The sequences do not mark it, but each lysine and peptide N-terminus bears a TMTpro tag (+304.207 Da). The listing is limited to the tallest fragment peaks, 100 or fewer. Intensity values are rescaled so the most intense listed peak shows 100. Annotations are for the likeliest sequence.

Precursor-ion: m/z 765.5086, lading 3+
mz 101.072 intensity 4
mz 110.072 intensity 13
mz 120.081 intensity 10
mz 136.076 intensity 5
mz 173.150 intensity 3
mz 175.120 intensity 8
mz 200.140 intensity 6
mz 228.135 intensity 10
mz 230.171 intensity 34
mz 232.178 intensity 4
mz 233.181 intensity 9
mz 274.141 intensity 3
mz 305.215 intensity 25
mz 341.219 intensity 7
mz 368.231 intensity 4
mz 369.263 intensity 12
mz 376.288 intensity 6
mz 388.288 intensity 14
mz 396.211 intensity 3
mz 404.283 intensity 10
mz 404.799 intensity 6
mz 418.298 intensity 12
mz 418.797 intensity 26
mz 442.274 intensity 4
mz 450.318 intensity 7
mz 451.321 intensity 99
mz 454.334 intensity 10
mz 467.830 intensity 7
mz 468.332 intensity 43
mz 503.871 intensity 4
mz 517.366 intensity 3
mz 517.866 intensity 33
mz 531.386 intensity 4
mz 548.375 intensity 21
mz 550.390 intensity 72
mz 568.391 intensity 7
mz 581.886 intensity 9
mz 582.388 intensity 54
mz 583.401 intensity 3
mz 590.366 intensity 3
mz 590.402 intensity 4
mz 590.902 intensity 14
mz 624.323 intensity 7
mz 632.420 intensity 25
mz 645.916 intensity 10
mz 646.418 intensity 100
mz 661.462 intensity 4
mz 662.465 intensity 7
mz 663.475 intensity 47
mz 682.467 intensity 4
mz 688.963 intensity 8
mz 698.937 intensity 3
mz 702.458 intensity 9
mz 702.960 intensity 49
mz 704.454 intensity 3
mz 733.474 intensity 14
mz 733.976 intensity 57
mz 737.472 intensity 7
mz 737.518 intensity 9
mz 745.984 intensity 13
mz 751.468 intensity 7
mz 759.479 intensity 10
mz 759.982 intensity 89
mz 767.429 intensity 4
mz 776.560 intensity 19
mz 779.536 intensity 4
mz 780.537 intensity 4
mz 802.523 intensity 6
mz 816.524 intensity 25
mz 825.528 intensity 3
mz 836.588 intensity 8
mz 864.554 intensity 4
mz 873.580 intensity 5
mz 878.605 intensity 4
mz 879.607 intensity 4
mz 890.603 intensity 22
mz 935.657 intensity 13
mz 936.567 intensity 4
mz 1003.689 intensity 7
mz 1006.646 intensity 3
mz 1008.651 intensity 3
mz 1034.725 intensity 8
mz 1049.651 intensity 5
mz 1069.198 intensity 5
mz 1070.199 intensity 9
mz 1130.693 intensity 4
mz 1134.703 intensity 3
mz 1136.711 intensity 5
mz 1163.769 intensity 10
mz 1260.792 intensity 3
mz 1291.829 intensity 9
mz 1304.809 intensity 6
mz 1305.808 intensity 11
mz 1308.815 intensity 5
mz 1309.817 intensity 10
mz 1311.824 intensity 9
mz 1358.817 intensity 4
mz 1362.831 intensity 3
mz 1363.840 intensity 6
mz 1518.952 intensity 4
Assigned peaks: 451.321 is y1; 550.390 is y2; 663.475 is y3; 776.560 is y4; 890.603 is y5; 1003.689 is y6; 1260.792 is y8; 737.518 is b1; 369.263 is b1++; 836.588 is b2; 418.797 is b2++; 935.657 is b3; 468.332 is b3++; 1034.725 is b4; 517.866 is b4++; 1163.769 is b5; 582.388 is b5++; 1291.829 is b6; 646.418 is b6++; 702.960 is b7++; 1518.952 is b8; 759.982 is b8++; 816.524 is b9++; 873.580 is y5-NH3; 751.468 is b8-NH3++; 864.554 is b10-NH3++; 200.140 is internal LN-CO; 228.135 is internal LN; 341.219 is internal LNL; 101.072 is immonium Q; 305.215 is tag ion
Proposed peptides:
1) KVVVEQLNLLVK - 99%
Mods: only the fixed ones; Molecular formula: C88[13C]21H191N19[15N]6O26; Monoisotopic mass: 2293.4919 Da; Matched intensity: 60%; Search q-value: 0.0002; From protein: Mannose-6-phosphate isomerase (Mpi, Q924M7); Measured neutral mass: 2293.504 Da

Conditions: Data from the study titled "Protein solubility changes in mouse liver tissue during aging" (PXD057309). Source organism: Mus musculus. Experimental condition: run type: fraction series; material: liver; fraction: 22. Enzyme used for proteolysis: trypsin. Acquired on Orbitrap Exploris 480 with HCD.